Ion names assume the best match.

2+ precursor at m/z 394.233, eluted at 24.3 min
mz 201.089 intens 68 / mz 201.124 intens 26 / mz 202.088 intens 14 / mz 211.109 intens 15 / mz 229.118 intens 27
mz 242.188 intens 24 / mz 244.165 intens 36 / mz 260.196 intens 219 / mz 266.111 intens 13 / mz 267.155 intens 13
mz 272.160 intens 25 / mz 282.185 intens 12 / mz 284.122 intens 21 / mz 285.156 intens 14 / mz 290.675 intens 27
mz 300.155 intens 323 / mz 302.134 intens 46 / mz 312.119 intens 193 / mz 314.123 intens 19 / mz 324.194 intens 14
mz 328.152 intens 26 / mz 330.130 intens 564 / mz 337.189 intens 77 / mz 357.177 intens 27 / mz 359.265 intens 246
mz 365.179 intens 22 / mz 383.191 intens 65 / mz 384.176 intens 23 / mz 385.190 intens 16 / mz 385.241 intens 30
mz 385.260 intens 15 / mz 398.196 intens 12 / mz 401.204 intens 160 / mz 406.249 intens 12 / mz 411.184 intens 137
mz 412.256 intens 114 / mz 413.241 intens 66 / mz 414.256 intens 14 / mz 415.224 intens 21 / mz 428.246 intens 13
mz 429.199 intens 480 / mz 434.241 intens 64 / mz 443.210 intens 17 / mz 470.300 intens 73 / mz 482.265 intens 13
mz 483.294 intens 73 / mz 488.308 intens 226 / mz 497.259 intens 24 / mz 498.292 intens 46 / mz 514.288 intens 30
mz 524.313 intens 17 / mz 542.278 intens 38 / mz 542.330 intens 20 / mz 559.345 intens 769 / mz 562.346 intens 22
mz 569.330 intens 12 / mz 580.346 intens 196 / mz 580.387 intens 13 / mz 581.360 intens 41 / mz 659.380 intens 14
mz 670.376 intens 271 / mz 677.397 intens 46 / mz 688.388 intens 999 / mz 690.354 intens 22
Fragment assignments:
260.196  y2 +IK
359.265  y3 +V
488.308  y4 +E
559.345  y5 +A
688.388  y6 +E
229.118  b2 +VE
300.155  b3 +A
429.199  b4 +E
242.188  y2-H2O
470.300  y4-H2O
670.376  y6-H2O
211.109  b2-H2O
411.184  b4-H2O
201.124  a2
272.160  a3
401.204  a4
312.119  int(EAE-H2O)
330.130  int(EAE)
413.241  int(AEVI)
Top hit: VEAEVIK (99%)
Modified residues: none | Calculated mass: 786.4487 Da | Matched intensity: 76% | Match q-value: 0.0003 | Order not shown by the fragments: I6-K7

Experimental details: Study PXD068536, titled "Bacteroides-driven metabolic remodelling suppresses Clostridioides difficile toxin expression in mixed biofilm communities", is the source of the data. Sample species: Phocaeicola dorei CL02T00C15. The study asks how Bacteroides species change Clostridioides difficile toxin expression in mixed biofilms. Proteomics compares Phocaeicola (Bacteroides) dorei biofilms grown alone with biofilms co-cultured with C. difficile, three biological replicates each. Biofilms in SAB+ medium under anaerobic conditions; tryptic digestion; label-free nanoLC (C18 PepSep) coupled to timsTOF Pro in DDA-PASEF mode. The proteins underwent trypsin digestion. The experiment used timsTOF Pro as its mass spectrometer.